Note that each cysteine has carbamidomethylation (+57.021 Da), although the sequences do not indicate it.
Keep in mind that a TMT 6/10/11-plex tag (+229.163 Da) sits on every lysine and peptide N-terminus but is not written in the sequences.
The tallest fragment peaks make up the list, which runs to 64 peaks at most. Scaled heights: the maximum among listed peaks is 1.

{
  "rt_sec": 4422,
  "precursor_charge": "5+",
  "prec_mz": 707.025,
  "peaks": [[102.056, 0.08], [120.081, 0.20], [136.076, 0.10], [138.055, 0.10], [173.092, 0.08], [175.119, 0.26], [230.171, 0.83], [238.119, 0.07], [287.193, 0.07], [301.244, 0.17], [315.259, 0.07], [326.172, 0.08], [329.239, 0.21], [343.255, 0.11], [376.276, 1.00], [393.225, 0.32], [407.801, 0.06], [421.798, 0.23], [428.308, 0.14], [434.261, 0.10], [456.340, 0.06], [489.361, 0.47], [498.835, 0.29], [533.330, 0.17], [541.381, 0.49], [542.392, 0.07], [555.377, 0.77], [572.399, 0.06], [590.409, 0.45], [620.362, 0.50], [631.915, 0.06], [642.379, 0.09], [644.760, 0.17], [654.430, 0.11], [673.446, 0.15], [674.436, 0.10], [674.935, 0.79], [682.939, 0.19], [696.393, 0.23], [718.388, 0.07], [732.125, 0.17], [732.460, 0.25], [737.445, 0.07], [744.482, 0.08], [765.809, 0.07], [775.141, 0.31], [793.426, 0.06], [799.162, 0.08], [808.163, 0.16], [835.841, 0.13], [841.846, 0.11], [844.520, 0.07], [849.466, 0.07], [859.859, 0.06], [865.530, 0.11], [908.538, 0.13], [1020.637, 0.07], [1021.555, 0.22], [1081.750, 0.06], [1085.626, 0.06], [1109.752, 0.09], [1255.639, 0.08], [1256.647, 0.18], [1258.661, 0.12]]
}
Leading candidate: VVGKPGIPTGPIKFDEVTAEAM(+15.99)TLK, 99%
Molecular formula: C150[13C]16H276N32[15N]4O44S
Monoisotopic mass: 3530.0605 Da
Bonds covered: 18 of 24
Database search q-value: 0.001
Order taken from the database: G3-K4, P5-G6, P8-T9, P11-K13, F14-D15
Ion assignments: 376.276 = y1, 489.361 = y2, 590.409 = y3, 737.445 = y4, 329.239 = b1, 428.308 = b2, 421.798 = b4++, 498.835 = b6++, 1109.752 = b7, 555.377 = b7++, 654.430 = b9++, 682.939 = b10++, 644.760 = b13+++, 732.125 = b15+++, 775.141 = b16+++, 808.163 = b17+++, 841.846 = b18+++, 865.530 = b19+++, 908.538 = b20+++, 572.399 = y3-H2O, 287.193 = y3-NH3++, 673.446 = y4-CH4SO, 744.482 = y5-CH4SO, 301.244 = a1, 1081.750 = a7, 173.092 = int. TA, 620.362 = int. KFD, 102.056 = immonium E, 120.081 = immonium F, 230.171 = cleaved tag, 732.460 = b15+++ 13C

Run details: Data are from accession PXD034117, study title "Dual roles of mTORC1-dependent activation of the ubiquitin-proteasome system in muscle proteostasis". Derived from Mus musculus. Conditions of this sample: material: skeletal muscle. The peptides result from digestion with trypsin. Instrument of acquisition: Q Exactive HF.